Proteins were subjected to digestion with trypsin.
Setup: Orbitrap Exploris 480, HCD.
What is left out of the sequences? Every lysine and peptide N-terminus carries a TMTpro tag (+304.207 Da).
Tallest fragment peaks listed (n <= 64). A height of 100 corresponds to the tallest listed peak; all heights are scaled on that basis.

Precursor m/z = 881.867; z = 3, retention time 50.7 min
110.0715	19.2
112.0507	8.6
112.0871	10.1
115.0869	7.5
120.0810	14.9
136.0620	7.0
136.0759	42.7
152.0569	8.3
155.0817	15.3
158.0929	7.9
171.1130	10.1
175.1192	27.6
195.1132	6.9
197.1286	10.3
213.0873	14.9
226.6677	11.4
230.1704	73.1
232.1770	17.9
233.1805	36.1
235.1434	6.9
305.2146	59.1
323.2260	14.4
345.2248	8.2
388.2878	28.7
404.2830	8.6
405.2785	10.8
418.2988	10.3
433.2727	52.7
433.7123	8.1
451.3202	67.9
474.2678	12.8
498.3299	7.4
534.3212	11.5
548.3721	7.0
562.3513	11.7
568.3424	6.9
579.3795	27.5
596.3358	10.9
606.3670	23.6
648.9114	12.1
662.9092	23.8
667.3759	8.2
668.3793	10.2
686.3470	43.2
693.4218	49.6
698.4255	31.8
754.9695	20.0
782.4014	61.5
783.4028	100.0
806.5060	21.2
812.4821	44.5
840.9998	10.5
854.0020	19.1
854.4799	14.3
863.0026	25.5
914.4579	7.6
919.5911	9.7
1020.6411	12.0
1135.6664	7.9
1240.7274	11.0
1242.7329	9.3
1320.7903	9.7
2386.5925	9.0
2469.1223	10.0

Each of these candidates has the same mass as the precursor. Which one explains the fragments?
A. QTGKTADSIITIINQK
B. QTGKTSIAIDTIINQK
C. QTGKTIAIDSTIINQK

B, peptide QTGKTSIAIDTIINQK.

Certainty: 99%
Annotated peaks:
tag ion 305.2146
a1 405.2785
b1 433.2727
y1 451.3202
b2 534.3212
y2-NH3 562.3513
y7 2+ 568.3424
y2 579.3795
b6 2+ 606.3670
b7 2+ 662.9092
y3 693.4218
b8 2+ 698.4255
b9 2+ 754.9695
y4 806.5060
b10 2+ 812.4821
b11-H2O 2+ 854.0020
b11 2+ 863.0026
y5 919.5911
y6 1020.6411
y7 1135.6664